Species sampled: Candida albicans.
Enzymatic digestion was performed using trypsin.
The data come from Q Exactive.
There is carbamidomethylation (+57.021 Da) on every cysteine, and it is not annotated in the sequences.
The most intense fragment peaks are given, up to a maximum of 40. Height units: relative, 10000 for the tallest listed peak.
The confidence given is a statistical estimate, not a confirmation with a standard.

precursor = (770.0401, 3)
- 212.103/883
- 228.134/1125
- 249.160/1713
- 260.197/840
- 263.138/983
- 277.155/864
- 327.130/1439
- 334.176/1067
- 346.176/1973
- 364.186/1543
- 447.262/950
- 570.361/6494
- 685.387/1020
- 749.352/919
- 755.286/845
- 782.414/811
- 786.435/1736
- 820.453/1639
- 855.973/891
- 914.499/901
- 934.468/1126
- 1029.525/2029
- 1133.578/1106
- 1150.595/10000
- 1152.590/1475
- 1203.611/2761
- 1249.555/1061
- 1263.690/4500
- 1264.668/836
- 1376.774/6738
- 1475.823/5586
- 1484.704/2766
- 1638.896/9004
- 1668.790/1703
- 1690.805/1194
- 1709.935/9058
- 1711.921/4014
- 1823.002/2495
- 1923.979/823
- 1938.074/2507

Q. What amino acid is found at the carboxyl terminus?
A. K (lysine).

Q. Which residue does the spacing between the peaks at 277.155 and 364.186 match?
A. The difference is 87.031, which corresponds to serine (S), residue mass 87.032.

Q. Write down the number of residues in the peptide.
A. The peptide has 20 residues.

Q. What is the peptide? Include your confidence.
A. YISLYPSPNDEDQTDPNVIK (confidence 99%)

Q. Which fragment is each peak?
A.
y5	570.361
y9	1029.525
b3-H2O	346.176
y7	786.435
a2	249.160
b3	364.186
PND internal	327.130
y6	685.387
y8	914.499
b2	277.155
y2	260.197
Probable co-eluting peptide: FTNNTNESNLNIAYVIIPDREHNLAAK, charge 4, m/z 768.64; its peaks: y7 782.414, y10 1150.595, y14 1638.896, y15 1709.935